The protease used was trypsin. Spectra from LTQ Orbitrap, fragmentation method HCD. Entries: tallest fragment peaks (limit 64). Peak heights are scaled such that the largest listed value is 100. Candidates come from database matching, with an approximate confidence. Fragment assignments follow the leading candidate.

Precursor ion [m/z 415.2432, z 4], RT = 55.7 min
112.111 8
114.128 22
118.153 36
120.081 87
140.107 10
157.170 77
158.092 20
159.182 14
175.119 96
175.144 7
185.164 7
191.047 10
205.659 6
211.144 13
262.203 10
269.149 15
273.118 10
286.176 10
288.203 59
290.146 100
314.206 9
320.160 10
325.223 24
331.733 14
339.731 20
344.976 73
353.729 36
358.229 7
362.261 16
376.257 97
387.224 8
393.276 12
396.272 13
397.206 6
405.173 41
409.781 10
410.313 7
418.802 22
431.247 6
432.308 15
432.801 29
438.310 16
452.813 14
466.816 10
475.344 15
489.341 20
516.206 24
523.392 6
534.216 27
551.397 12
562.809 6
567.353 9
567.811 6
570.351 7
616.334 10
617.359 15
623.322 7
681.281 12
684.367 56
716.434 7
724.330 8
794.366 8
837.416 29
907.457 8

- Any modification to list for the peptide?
  Yes, list dimethylation on the N-terminus, dimethylation on K1 and dimethylation on K6.

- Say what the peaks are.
  y1 +R 175.119, y2 +D 290.146, y3 +D 405.173, y4 +E 534.216, y5 +F 681.281, y6 +I 794.366, y7 +I 907.457, y9^2 +AK[Dimethyl] 567.811, y10^2 +P 616.334, b1 +[Dimethyl]-K[Dimethyl] 185.164, b2 +E 314.206, b6^2 376.257, b7^2 +I 432.801, b8^2 +I 489.341, y1-NH3 158.092, y2-NH3 273.118, y4-H2O 516.206, a1 157.170, IP internal 211.144, PAK[Dimethyl] internal 325.223, IPAK[Dimethyl] internal 438.310, immonium F 120.081

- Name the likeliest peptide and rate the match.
  [Dimethyl]-K[Dimethyl]EIPAK[Dimethyl]IIFEDDR
Match probability: 0.90

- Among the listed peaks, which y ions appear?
  y1, y2, y3, y4, y5, y6, y7, y9 and y10.

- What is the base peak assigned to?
  The peak at m/z 290.146 is assigned to y2, which represents the last 2 residues (DR), charge 1+.